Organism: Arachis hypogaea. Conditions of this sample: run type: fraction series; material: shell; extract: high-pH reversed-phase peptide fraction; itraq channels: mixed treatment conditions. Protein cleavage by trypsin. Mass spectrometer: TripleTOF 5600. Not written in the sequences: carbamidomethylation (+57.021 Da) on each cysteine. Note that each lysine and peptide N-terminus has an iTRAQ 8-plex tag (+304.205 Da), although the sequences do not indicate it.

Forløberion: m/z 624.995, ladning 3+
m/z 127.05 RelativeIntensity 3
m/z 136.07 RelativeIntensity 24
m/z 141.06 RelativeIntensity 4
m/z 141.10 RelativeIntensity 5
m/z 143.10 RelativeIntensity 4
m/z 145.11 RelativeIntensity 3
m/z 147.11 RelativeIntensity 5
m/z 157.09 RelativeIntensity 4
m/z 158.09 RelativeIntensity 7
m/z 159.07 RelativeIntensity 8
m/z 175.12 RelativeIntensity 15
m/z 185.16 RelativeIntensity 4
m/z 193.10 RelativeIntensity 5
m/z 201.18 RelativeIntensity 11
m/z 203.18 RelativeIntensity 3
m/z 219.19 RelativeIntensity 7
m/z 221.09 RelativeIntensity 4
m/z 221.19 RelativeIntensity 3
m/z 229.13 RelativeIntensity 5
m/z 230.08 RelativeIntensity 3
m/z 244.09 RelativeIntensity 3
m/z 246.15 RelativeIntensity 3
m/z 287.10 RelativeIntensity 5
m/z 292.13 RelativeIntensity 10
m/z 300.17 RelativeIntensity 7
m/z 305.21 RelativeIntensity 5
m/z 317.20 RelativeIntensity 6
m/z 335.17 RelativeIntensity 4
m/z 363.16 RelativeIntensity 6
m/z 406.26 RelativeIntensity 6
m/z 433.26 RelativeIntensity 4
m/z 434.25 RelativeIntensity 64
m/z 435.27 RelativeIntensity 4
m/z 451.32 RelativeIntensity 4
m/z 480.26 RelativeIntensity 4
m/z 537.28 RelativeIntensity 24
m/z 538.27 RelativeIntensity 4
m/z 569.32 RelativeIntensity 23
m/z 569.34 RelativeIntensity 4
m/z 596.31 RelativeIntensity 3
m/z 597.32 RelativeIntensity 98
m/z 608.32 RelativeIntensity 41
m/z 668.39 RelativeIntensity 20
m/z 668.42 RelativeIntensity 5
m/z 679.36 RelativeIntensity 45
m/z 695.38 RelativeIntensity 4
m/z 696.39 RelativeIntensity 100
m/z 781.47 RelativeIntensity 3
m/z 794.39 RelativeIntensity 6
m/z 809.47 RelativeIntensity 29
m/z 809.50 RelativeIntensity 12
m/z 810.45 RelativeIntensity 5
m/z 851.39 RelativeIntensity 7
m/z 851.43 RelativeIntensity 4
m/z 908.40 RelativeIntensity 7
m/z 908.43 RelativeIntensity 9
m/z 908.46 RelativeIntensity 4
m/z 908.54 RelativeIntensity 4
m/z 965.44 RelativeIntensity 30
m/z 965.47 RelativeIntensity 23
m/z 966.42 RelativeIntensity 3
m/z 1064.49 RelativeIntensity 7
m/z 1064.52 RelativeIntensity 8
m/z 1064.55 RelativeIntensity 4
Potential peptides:
#1 EYVIVGGGN(+0.98)AAGYAAR (0.99)
Modified residues: deamidation on N9
Molecular formula: C76[13C]7H129N22[15N]O26
Backbone bonds with an ion: 15 of 15
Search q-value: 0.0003
Order not shown by the fragments: none
Peaks accounted for: 136.07 (immonium Y) | 158.09 (y1-17) | 175.12 (y1) | 193.10 (int GY-28) | 221.09 (int GY) | 229.13 (y2-17) | 230.08 (int GGN(+0.98)) | 246.15 (y2) | 287.10 (int GGGN(+0.98)) | 292.13 (int AGY) | 300.17 (y3-17) | 305.21 (tag ion) | 317.20 (y3) | 363.16 (int AAGY) | 406.26 (a1) | 434.25 (b1) | 480.26 (y4) | 537.28 (y5) | 569.32 (a2) | 597.32 (b2) | 608.32 (y6) | 668.39 (a3) | 679.36 (y7) | 696.39 (b3) | 794.39 (y8) | 809.47 (b4) | 851.39 (y9) | 908.43 (y10) | 908.54 (b5) | 965.44 (y11) | 1064.52 (y12)